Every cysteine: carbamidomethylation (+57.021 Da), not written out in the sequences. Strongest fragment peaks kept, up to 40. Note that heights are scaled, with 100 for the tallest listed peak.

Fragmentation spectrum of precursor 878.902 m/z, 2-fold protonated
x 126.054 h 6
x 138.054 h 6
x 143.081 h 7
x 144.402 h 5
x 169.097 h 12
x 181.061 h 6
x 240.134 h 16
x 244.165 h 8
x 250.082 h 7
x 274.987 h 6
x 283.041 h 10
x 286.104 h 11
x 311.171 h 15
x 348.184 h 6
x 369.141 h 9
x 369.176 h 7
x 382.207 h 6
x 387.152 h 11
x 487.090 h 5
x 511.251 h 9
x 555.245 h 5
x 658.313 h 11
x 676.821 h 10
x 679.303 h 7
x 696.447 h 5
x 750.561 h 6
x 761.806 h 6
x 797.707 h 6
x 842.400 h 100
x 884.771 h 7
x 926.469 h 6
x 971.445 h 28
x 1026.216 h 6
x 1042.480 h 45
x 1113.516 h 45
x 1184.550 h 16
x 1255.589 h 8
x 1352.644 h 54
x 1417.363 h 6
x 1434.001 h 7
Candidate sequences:
1) ESSTPAAAAEPSPQEER (confident, 99%)
Formula: C71H113N21O31 | Explained intensity: 75% | From protein: NHERF family PDZ scaffold protein 4b (nherf4b, A0A671U7C5) | Position in protein: 378-394 | Protein's organism: Sparus aurata | Neutral mass: 1755.789 Da | Order not shown by the fragments: E1-T4, P11-S12, P13-R17
Peaks accounted for: internal-AA (143.081), internal-PA (169.097), internal-PAA (240.134), b3-H2O (286.104), internal-PAAA (311.171), internal-AAEP (369.176), internal-PAAAA (382.207), b4-H2O (387.152), internal-PAAAAE (511.251), b6-H2O (555.245), y5 (658.313), y13^2 (676.821), y7 (842.400), y8 (971.445), y9 (1042.480), y10 (1113.516), y11 (1184.550), y12 (1255.589), y13 (1352.644)

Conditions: Biological source: Sparus aurata. Conditions of this sample: material: liver; trial: overcrowding; time: 54 days. Protein digestion was performed with trypsin. Run on Q Exactive.